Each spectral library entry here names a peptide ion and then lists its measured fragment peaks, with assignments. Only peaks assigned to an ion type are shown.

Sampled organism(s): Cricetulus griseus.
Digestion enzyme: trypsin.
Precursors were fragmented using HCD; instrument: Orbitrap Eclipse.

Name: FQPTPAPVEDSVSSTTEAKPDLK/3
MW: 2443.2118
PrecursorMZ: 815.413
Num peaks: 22
169.097 13 internal PA
171.113 11 internal PT-CO
199.108 16 internal PT
259.108 18 b(2)-NH3
260.198 18 y(2)
276.135 52 b(2)
367.199 14 internal PTPA
472.278 24 y(4)
723.705 8 y(21) 3+
803.895 6 y(15) 2+
901.956 64 y(17) 2+
937.473 7 y(18) 2+
976.994 7 y(19)-H2O 2+
986.001 100 y(19) 2+
1036.526 14 y(20) 2+
1076.046 12 y(21)-H2O 2+
1085.051 97 y(21) 2+
1089.581 7 y(10)
1176.612 17 y(11)
1362.712 7 y(13)
1477.739 6 y(14)
1802.902 17 y(17)
Conf.: confident, 99%

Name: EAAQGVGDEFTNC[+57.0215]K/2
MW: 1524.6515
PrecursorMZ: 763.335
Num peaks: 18
129.102 84 y(1)-H2O
130.086 16 y(1)-NH3
147.113 37 y(1)
201.087 14 b(2)
244.130 38 a(3)
254.114 13 b(3)-H2O
271.141 14 internal AAQ
307.143 12 y(2)
421.187 14 y(3)
439.194 23 b(5)-H2O
522.235 18 y(4)
618.770 14 y(11)-H2O 2+
669.304 17 y(5)
798.346 17 y(6)
970.394 100 y(8)
1069.462 18 y(9)
1126.483 72 y(10)
1237.516 15 y(11)-NH3
Conf.: confident, 99%

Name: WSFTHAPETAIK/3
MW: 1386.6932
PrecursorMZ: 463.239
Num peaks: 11
129.102 99 y(1)-H2O
130.086 39 y(1)-NH3
147.113 66 y(1)
159.092 100 Imm-W
329.693 32 y(6) 2+
433.741 32 y(8) 2+
457.564 21 parent-NH3 3+
484.266 18 y(9) 2+
601.316 50 y(11) 2+
658.378 96 y(6)
729.415 41 y(7)
Conf.: confident, 99%

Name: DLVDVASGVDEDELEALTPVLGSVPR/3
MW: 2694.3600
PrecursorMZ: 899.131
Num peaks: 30
169.134 5 internal PV-CO
175.119 27 y(1)
197.129 9 internal PV
201.123 15 a(2)
213.160 5 internal LV
215.103 4 internal VD
215.139 4 internal LT
229.118 25 b(2)
243.134 7 internal EL
272.172 15 y(2)
314.171 4 internal VDV
328.187 9 b(3)
371.240 5 y(3)
412.754 12 y(8) 2+
443.214 23 b(4)
514.290 5 a(5)
515.294 19 y(5)
542.283 12 b(5)
613.320 12 b(6)
628.379 11 y(6)
700.352 6 b(7)
824.500 100 y(8)
856.438 8 b(9)
925.548 49 y(9)
1020.623 4 y(10)-H2O
1033.526 4 y(20)-NH3 2+
1038.632 16 y(10)
1109.671 12 y(11)
1238.704 8 y(12)
1344.583 8 b(13)
Conf.: confident, 99%

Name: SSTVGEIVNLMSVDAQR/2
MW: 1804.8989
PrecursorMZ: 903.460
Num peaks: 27
173.129 7 internal TV-CO
175.072 11 b(2)
175.119 31 y(1)
201.124 15 internal TV
215.139 14 internal EI-CO
228.134 16 internal NL
243.134 8 internal EI
258.109 31 b(3)-H2O
276.119 8 b(3)
300.156 8 internal GEI
357.178 20 b(4)-H2O
374.216 22 y(3)
414.199 9 b(5)-H2O
489.243 24 y(4)
543.244 19 b(6)-H2O
561.254 11 b(6)
588.312 11 y(5)
656.329 12 b(7)-H2O
674.336 7 b(7)
675.344 50 y(6)
806.386 55 y(7)
919.471 26 y(8)
1033.513 84 y(9)
1132.581 100 y(10)
1245.666 51 y(11)
1374.711 15 y(12)
1431.733 64 y(13)
Conf.: confident, 99%